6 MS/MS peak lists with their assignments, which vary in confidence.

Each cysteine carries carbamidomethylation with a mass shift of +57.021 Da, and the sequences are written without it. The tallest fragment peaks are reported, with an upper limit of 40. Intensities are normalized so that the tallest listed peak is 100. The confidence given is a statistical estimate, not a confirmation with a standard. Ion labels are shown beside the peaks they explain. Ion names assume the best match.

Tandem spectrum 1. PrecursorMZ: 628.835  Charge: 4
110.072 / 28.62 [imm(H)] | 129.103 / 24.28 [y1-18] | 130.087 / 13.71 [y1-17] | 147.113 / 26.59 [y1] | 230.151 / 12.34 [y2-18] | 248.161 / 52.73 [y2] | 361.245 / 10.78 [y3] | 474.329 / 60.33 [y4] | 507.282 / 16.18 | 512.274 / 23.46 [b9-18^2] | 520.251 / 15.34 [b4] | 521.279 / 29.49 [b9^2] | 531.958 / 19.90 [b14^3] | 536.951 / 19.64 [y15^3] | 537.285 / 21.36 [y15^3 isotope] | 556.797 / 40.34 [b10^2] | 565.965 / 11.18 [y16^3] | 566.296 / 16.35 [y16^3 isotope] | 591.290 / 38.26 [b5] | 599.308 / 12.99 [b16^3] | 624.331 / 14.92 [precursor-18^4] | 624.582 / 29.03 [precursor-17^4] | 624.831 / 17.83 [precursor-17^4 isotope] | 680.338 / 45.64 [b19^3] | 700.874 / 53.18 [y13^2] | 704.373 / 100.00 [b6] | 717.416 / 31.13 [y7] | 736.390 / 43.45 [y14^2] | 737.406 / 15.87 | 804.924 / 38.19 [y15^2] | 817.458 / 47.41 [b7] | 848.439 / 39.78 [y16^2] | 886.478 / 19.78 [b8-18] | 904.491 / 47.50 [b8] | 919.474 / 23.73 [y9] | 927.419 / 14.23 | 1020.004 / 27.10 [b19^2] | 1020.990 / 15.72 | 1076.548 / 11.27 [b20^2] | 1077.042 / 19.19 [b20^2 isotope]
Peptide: YRAEALLSHAPRLDSDGADLLTK
Reliability: near certain
Also possible: none close

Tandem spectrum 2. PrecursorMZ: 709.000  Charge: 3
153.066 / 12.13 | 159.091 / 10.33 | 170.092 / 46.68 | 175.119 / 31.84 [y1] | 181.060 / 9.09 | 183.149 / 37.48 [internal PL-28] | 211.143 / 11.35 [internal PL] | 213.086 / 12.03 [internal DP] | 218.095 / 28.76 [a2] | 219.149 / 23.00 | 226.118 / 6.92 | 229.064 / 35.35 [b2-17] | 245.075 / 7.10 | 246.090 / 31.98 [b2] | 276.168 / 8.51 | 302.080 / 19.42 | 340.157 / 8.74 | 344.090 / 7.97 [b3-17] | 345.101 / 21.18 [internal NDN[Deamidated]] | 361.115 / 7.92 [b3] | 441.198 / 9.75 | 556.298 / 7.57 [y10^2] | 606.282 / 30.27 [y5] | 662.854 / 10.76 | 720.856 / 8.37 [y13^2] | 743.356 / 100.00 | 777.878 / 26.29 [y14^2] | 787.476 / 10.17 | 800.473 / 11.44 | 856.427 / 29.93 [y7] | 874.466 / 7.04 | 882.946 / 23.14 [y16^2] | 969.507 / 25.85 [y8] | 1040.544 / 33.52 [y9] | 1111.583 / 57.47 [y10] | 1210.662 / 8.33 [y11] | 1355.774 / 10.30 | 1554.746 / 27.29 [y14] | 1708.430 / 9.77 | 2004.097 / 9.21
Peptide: NMDPLNDN[Deamidated]VAALLHQSTDR
Reliability: toss-up
Also possible: NMDPLN[Deamidated]DNVAALLHQSTDR (toss-up)
The doubt is over which residue is modified.

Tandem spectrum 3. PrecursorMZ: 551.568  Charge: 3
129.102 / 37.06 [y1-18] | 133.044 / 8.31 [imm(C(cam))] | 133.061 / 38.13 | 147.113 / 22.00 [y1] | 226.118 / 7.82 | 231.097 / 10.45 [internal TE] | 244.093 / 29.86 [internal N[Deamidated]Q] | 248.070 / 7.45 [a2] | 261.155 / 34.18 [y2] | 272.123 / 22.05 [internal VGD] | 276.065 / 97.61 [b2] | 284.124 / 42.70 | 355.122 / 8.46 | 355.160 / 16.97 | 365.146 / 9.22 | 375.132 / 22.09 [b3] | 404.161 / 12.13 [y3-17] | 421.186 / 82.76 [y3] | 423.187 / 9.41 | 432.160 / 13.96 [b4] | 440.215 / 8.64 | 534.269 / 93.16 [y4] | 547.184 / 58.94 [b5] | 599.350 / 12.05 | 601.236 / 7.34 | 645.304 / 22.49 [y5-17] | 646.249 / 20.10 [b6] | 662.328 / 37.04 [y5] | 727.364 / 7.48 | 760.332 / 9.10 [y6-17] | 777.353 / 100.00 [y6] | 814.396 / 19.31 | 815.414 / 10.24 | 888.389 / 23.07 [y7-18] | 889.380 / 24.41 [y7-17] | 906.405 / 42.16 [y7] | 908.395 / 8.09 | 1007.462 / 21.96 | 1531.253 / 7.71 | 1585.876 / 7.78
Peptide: DCVGDVTEN[Deamidated]QICNK
Reliability: very likely
Also possible: DCVGDVTENQ[Deamidated]ICNK (long shot)
The doubt is over which residue is modified.

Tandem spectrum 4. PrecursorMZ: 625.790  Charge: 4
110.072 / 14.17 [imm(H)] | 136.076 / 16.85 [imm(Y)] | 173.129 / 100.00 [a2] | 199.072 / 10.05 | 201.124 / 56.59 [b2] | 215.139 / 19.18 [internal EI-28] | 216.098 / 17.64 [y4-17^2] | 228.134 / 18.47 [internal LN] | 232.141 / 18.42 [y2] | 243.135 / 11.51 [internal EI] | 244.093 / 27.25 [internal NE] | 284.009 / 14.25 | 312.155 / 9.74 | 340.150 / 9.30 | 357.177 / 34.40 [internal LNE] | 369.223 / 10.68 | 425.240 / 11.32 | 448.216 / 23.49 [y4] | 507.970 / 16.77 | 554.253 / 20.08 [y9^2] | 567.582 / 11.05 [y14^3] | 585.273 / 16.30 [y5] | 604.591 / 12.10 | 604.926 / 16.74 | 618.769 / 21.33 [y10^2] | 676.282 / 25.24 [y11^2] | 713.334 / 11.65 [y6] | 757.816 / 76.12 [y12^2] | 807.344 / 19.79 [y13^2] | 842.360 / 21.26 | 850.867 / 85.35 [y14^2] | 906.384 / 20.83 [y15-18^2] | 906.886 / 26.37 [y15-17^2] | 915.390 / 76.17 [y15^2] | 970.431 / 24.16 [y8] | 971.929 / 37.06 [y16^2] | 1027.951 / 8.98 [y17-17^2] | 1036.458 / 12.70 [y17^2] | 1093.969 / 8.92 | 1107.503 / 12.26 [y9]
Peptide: SLLNEIESVYDEHQEQHSEGR via the M+1 peak
Reliability: very likely
Also possible: none close

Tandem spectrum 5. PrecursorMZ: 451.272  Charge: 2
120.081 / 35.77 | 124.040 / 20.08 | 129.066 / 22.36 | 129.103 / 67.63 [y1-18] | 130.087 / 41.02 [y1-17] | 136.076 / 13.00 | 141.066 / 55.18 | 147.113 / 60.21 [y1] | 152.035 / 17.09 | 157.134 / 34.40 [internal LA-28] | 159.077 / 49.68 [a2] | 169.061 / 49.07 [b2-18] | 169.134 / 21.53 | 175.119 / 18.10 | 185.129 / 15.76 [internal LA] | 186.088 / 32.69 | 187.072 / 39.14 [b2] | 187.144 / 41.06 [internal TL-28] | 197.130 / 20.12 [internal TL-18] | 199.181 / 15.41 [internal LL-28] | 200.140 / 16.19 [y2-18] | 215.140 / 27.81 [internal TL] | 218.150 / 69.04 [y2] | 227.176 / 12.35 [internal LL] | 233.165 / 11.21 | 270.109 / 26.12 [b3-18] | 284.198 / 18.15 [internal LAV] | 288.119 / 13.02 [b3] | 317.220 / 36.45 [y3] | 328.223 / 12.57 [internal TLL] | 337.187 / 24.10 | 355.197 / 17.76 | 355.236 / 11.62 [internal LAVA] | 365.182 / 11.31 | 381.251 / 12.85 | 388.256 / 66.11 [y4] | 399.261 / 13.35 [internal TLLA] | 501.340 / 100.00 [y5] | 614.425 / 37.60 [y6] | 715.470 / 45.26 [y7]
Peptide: GQ[Deamidated]TLLAVAK
Reliability: near certain
Also possible: none close

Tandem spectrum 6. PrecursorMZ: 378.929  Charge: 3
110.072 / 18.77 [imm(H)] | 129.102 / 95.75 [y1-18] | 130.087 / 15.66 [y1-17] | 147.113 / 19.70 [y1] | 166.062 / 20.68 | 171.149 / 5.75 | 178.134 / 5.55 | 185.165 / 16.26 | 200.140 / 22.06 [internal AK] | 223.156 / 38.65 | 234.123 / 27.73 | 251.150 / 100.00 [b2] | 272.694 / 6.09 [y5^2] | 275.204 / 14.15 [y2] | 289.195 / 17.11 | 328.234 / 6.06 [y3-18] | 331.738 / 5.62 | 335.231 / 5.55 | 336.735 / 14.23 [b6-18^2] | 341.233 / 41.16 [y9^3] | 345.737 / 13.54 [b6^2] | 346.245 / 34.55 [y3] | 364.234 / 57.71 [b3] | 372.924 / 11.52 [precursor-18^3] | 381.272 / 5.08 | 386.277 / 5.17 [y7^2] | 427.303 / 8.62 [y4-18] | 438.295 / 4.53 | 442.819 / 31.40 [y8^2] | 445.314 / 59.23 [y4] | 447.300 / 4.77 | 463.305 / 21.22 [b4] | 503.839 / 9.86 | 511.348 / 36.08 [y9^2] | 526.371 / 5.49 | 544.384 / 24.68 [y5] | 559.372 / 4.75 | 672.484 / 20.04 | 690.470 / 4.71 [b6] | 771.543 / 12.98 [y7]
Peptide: LHIVKVVAKK
Reliability: near certain
Also possible: none close

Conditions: Organism of origin: Homo sapiens. Proteolysis was carried out with trypsin. For these spectra the fragmentation method was HCD.